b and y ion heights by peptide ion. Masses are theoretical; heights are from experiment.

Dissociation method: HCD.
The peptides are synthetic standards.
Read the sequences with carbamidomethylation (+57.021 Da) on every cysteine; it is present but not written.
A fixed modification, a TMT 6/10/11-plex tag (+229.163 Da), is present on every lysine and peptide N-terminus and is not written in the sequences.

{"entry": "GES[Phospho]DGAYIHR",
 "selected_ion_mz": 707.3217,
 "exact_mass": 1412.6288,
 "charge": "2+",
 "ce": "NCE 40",
 "mz": [1102.466, 989.381, 831.411, 826.318, 716.384, 698.260, 588.325, 425.262, 416.234, 312.178, 287.192, 175.119],
 "i": [3, 5, 7, 6, 68, 4, 6, 9, 17, 18, 11, 100],
 "ion": ["b8", "b7", "y7", "b6", "y6", "b4", "y4", "y3", "b2", "y2", "b1", "y1"]}

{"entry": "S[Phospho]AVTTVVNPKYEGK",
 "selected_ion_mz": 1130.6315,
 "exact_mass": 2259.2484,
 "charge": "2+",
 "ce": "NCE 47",
 "mz": [1179.714, 725.403, 567.274, 562.340, 468.206, 433.297, 397.169, 376.276],
 "i": [35, 45, 19, 38, 7, 100, 56, 35],
 "ion": ["y6", "y4", "b3", "y3", "b2", "y2", "b1", "y1"]}

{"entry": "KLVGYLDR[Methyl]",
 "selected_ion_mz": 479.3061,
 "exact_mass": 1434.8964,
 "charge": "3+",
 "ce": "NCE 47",
 "mz": [856.602, 849.483, 736.399, 700.512, 637.330, 624.392, 587.428, 580.309, 510.336, 428.805, 417.246, 400.294, 350.760, 304.162, 294.218, 189.135],
 "i": [2, 6, 7, 3, 14, 1, 4, 3, 5, 24, 3, 12, 20, 5, 28, 100],
 "ion": ["b4", "y7", "y6", "b2", "y5", "b7^2+", "b1", "y4", "b5^2+", "b4^2+", "y3", "b3^2+", "b2^2+", "y2", "b1^2+", "y1"]}

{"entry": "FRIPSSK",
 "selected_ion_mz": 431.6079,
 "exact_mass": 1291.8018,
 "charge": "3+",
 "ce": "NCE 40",
 "mz": [917.541, 760.477, 647.393, 646.424, 550.340, 533.340, 463.308, 459.274, 458.793, 415.758, 377.239, 376.276, 372.242, 324.200, 323.716, 267.173],
 "i": [3, 11, 100, 3, 95, 17, 67, 6, 5, 5, 40, 38, 2, 10, 2, 84],
 "ion": ["b6", "y5", "y4", "b3", "y3", "b2", "y2", "b6^2+", "y6^2+", "b5^2+", "b1", "y1", "b4^2+", "y4^2+", "b3^2+", "b2^2+"]}

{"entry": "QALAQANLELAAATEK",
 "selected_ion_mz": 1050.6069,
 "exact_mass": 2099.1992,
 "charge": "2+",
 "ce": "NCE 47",
 "mz": [1168.652, 1039.610, 932.561, 926.526, 819.477, 812.483, 748.440, 741.446, 677.403, 613.387, 606.366, 542.350, 505.318, 429.266, 376.276, 358.229],
 "i": [2, 1, 1, 7, 3, 8, 3, 17, 6, 28, 9, 54, 8, 93, 24, 100],
 "ion": ["b9", "b8", "y7", "b7", "y6", "b6", "y5", "b5", "y4", "b4", "y3", "b3", "y2", "b2", "y1", "b1"]}

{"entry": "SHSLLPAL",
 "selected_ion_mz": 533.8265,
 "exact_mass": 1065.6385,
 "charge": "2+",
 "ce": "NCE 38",
 "mz": [767.461, 654.377, 541.293, 454.261, 432.761, 413.276, 384.234, 327.692, 317.202, 300.192, 203.139, 132.102],
 "i": [53, 100, 77, 21, 5, 5, 19, 43, 8, 94, 15, 3],
 "ion": ["b5", "b4", "b3", "b2", "b6^2+", "y4", "b5^2+", "b4^2+", "b1", "y3", "y2", "y1"]}

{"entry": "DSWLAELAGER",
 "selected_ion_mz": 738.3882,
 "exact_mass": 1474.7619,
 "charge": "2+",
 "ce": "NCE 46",
 "mz": [1131.579, 1044.547, 931.472, 858.468, 802.430, 745.384, 731.393, 674.347, 618.308, 545.304, 432.220, 361.183, 345.197, 304.162, 175.119],
 "i": [25, 9, 39, 12, 58, 17, 76, 8, 95, 38, 81, 13, 75, 7, 100],
 "ion": ["y10", "y9", "b6", "y8", "b5", "y7", "b4", "y6", "b3", "y5", "y4", "y3", "b1", "y2", "y1"]}

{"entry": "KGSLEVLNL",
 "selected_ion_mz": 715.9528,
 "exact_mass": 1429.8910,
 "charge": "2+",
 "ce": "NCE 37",
 "mz": [1185.761, 1072.677, 973.608, 844.566, 731.482, 650.405, 593.384, 587.428, 536.842, 487.308, 422.786, 246.145, 132.102],
 "i": [1, 4, 10, 2, 1, 8, 16, 2, 46, 100, 7, 6, 1],
 "ion": ["b7", "b6", "b5", "b4", "b3", "b8^2+", "b7^2+", "b1", "b6^2+", "b5^2+", "b4^2+", "y2", "y1"]}

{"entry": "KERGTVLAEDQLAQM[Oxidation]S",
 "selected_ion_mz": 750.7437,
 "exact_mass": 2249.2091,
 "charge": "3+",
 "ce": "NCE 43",
 "mz": [1557.900, 1129.709, 900.025, 843.483, 779.454, 721.940, 716.471, 657.419, 621.900, 587.428, 565.358, 515.824, 465.300, 436.790, 381.144, 358.739, 253.085, 106.050],
 "i": [3, 1, 4, 31, 100, 18, 2, 14, 15, 3, 9, 4, 1, 3, 2, 1, 22, 1],
 "ion": ["b10", "b6", "b12^2+", "b11^2+", "b10^2+", "b9^2+", "b2", "b8^2+", "b7^2+", "b1", "b6^2+", "b5^2+", "b4^2+", "b3^2+", "y3", "b2^2+", "y2", "y1"]}

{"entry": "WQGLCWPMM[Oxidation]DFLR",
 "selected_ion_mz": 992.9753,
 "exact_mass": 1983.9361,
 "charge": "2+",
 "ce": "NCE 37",
 "mz": [1569.701, 1550.679, 1441.642, 1288.617, 1271.537, 1111.506, 1060.524, 925.427, 874.444, 714.414, 601.330, 550.298, 544.308, 435.271, 416.250, 288.203, 175.119],
 "i": [7, 5, 7, 14, 5, 2, 82, 11, 86, 45, 39, 16, 45, 100, 52, 7, 39],
 "ion": ["y12", "b10", "y11", "b8", "y9", "y8", "b6", "y7", "b5", "b4", "b3", "y4", "b2", "y3", "b1", "y2", "y1"]}

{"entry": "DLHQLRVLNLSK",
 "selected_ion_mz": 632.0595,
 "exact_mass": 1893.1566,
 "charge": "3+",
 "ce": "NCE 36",
 "mz": [902.587, 836.483, 803.519, 775.491, 759.951, 723.399, 718.949, 716.435, 690.435, 659.893, 650.419, 602.872, 595.340, 586.390, 576.392, 529.848, 496.796, 463.308, 458.281, 418.745, 376.276, 362.203, 345.197, 298.174],
 "i": [35, 16, 44, 100, 13, 19, 46, 16, 59, 31, 17, 9, 51, 28, 37, 8, 37, 60, 28, 15, 60, 54, 84, 5],
 "ion": ["y6", "b5", "y5", "y11^2+", "b11^2+", "b4", "y10^2+", "b10^2+", "y4", "b9^2+", "y9^2+", "b8^2+", "b3", "y8^2+", "y3", "y7^2+", "b6^2+", "y2", "b2", "b5^2+", "y1", "b4^2+", "b1", "b3^2+"]}

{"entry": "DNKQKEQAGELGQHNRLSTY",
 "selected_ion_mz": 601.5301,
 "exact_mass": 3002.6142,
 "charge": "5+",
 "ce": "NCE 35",
 "mz": [1075.528, 1057.594, 1018.506, 993.565, 965.054, 908.512, 890.448, 843.991, 841.133, 815.480, 789.099, 779.961, 753.389, 751.085, 715.932, 705.398, 662.712, 651.411, 643.705, 639.346, 606.010, 594.810, 562.996, 543.989, 520.310, 477.624, 472.782, 459.240, 445.728, 434.610, 408.753, 345.197, 283.129, 182.081],
 "i": [3, 1, 1, 4, 2, 7, 12, 1, 2, 1, 3, 1, 19, 1, 1, 13, 26, 1, 20, 6, 100, 4, 28, 16, 20, 17, 4, 2, 22, 9, 5, 15, 16, 52],
 "ion": ["y9", "b13^2+", "y8", "b12^2+", "b11^2+", "b10^2+", "y7", "b9^2+", "b16^3+", "b8^2+", "b15^3+", "b7^2+", "y6", "b14^3+", "b6^2+", "b13^3+", "b12^3+", "b5^2+", "b11^3+", "y5", "b10^3+", "y10^2+", "b9^3+", "b8^3+", "b7^3+", "b6^3+", "b4^2+", "b2", "y7^2+", "b5^3+", "b3^2+", "b1", "y2", "y1"]}

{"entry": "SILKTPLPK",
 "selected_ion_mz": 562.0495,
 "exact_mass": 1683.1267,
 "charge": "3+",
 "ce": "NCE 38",
 "mz": [784.513, 684.473, 683.465, 627.931, 606.410, 586.413, 571.389, 543.370, 501.342, 473.328, 450.818, 430.286, 376.276, 317.202],
 "i": [14, 23, 41, 14, 41, 9, 14, 14, 45, 100, 27, 14, 9, 18],
 "ion": ["y5", "y8^2+", "y4", "y7^2+", "b7^2+", "y3", "y6^2+", "b3", "b5^2+", "y2", "b4^2+", "b2", "y1", "b1"]}